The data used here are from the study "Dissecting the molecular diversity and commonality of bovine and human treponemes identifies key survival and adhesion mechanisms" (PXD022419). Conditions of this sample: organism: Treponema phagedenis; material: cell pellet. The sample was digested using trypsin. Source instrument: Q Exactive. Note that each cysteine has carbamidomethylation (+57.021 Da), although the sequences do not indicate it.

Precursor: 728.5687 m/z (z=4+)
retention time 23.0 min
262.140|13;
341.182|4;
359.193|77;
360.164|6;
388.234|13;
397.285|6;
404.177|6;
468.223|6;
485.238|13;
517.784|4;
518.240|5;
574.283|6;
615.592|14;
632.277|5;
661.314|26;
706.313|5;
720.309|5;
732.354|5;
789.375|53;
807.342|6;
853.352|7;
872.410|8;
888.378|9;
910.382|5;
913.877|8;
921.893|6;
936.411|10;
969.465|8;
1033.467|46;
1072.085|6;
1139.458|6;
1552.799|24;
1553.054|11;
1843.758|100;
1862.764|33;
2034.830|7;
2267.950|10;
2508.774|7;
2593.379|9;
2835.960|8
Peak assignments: {"y_2": 262.140, "y_3": 359.193, "y_5": 574.283, "y_6": 661.314, "y_7": 732.354, "y_8": 789.375, "y_9": 936.411, "y_10": 1033.467, "b_13^2": 720.309, "y_3-H2O": 341.182, "y_9-CH4SO": 872.410, "y_10-CH4SO": 969.465, "b_5-H2O": 468.223, "b_7-H2O^2": 360.164, "b_8-NH3": 807.342, "b_8-NH3^2": 404.177}
Possible peptides:
1. QGTAQHNSMEAFHSHGASPM(ox)GASSQPDK	fairly high, 90%
Chemical formula: C118H179N39O44S2
Precursor error: +1.6 ppm
Matched intensity: 47%
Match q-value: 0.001
Source protein: Protein translocase subunit SecA (secA, A0AAE6M922)
Location: 859-886